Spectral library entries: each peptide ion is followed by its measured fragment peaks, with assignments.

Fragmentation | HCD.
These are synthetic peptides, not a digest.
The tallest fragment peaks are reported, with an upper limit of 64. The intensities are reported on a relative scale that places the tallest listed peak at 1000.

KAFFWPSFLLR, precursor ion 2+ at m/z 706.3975
120.081 / 12 "immonium F"
129.102 / 333
155.118 / 16
159.092 / 23 "immonium W"
175.119 / 66 "y1"
182.129 / 17 "b2-H2O"
200.139 / 138 "b2"
219.113 / 16 "int(AF)"
231.149 / 66
243.117 / 12
267.149 / 13 "int(FF-CO)"
270.161 / 22
288.203 / 12 "y2"
295.144 / 24 "int(FF)"
318.297 / 11
319.213 / 13 "a3"
329.197 / 53 "b3-H2O"
330.182 / 20 "b3-NH3"
334.155 / 15 "int(FW)"
347.208 / 147 "b3"
366.182 / 39 "int(AFF)"
401.286 / 13 "y3"
449.255 / 10
459.765 / 33 "y7(2+)"
466.280 / 31 "a4"
476.267 / 16 "b4-H2O"
477.249 / 21 "b4-NH3"
481.224 / 42 "int(FFW)"
494.276 / 222 "b4"
533.287 / 24
552.259 / 21 "int(AFFW)"
582.791 / 18
635.388 / 28 "y5"
652.361 / 88 "a5"
662.345 / 33 "b5-H2O"
663.333 / 24 "b5-NH3"
677.861 / 38
680.356 / 417 "b5"
688.879 / 14
689.379 / 18
697.394 / 126 "precursor-H2O(2+)"
697.890 / 245 "precursor-NH3(2+)"
701.158 / 11
715.408 / 15 "y6-NH3"
732.440 / 1000 "y6"
777.408 / 13 "b6"
918.520 / 426 "y7"
1011.510 / 12 "b8"
1065.588 / 240 "y8"
1124.595 / 17 "b9"
1212.658 / 277 "y9"
1237.678 / 33 "b10"
1283.694 / 205 "y10"
Probability correct: 99%

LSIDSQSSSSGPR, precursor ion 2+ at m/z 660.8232
173.128 / 84 "a2"
175.119 / 22 "y1"
201.124 / 317 "b2"
229.118 / 42 "int(ID)"
272.172 / 89 "y2"
296.197 / 359 "b3-H2O"
314.207 / 74 "b3"
316.150 / 72 "int(SID)"
320.127 / 102
329.193 / 190 "y3"
385.174 / 43
403.185 / 26 "int(SIDS)"
416.226 / 156 "y4"
429.235 / 387 "b4"
434.169 / 32
444.209 / 31 "int(IDSQ)"
446.710 / 41 "y9(2+)"
480.240 / 29
495.218 / 30 "y10-H2O(2+)"
498.258 / 70 "b5-H2O"
503.258 / 201 "y5"
504.234 / 30
513.229 / 60
516.268 / 98 "b5"
531.243 / 34
533.299 / 25
543.251 / 21
551.761 / 149 "y11-H2O(2+)"
560.766 / 866 "y11(2+)"
590.290 / 342 "y6"
595.279 / 45 "y12-H2O(2+)"
600.264 / 21
604.282 / 291 "y12(2+)"
608.306 / 35
609.297 / 26
626.316 / 145 "b6-H2O"
632.305 / 140
634.300 / 25
642.814 / 201
643.800 / 28
644.326 / 178 "b6"
651.819 / 1000 "precursor-H2O(2+)"
652.811 / 143
677.322 / 818 "y7"
695.331 / 24
713.346 / 41 "b7-H2O"
731.356 / 79 "b7"
782.363 / 22
800.379 / 32 "b8-H2O"
805.381 / 279 "y8"
818.396 / 33 "b8"
874.405 / 22 "y9-H2O"
875.400 / 23
887.405 / 26 "b9-H2O"
892.413 / 460 "y9"
905.434 / 24
974.454 / 27
989.429 / 21 "y10-H2O"
990.410 / 30 "y10-NH3"
992.454 / 34 "b10"
1007.440 / 698 "y10"
1049.473 / 20 "b11"
1120.526 / 163 "y11"
1207.552 / 67 "y12"
Probability correct: 99%

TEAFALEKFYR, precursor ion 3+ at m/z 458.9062
140.070 / 12
168.066 / 16
185.092 / 23
201.124 / 16
203.102 / 188 "a2"
213.087 / 19 "b2-H2O"
219.113 / 13 "int(AF)"
231.097 / 180 "b2"
290.150 / 15 "int(AFA)"
302.134 / 15 "b3"
428.240 / 23 "y6(2+)"
432.551 / 24
452.903 / 73 "precursor-H2O(3+)"
463.757 / 61 "y7(2+)"
485.250 / 19 "y3"
537.292 / 107 "y8(2+)"
572.811 / 1000 "y9(2+)"
613.343 / 17 "y4"
618.385 / 18
628.327 / 40 "y10-H2O(2+)"
637.332 / 196 "y10(2+)"
717.451 / 32
742.387 / 22 "y5"
804.480 / 16
855.473 / 13 "y6"
926.507 / 19 "y7"
Probability correct: 99%

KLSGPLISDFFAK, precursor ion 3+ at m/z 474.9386
120.081 / 25 "immonium F"
129.102 / 31 "y1-H2O"
147.113 / 21 "y1"
173.129 / 10
175.071 / 14 "int(SD-CO)"
201.123 / 17 "y2-NH3"
203.066 / 35 "int(SD)"
218.150 / 47 "y2"
228.152 / 13
242.113 / 10 "int(SGP)"
242.150 / 56 "b5(2+)"
284.694 / 45
298.692 / 18 "b6(2+)"
327.203 / 12
341.237 / 20
350.135 / 28 "int(SDF)"
355.198 / 50 "int(LSGP)"
355.234 / 13 "b7(2+)"
357.676 / 71 "y6(2+)"
365.218 / 51 "y3"
386.240 / 180 "b4"
398.750 / 20 "b8(2+)"
405.213 / 11 "y7-H2O(2+)"
414.219 / 61 "y7(2+)"
463.259 / 12
468.282 / 38
468.935 / 42 "precursor-H2O(3+)"
483.293 / 146 "b5"
497.203 / 18 "int(SDFF)"
512.287 / 152 "y4"
568.241 / 27
568.382 / 63 "a6"
578.367 / 34 "b6-H2O"
579.351 / 17 "b6-NH3"
596.377 / 1000 "b6"
611.846 / 11
627.314 / 171 "y5"
655.361 / 18
681.466 / 14 "a7"
696.336 / 22 "y6-H2O"
709.461 / 124 "b7"
714.346 / 957 "y6"
809.420 / 18 "y7-H2O"
827.430 / 206 "y7"
940.514 / 19 "y8"
Probability correct: 99%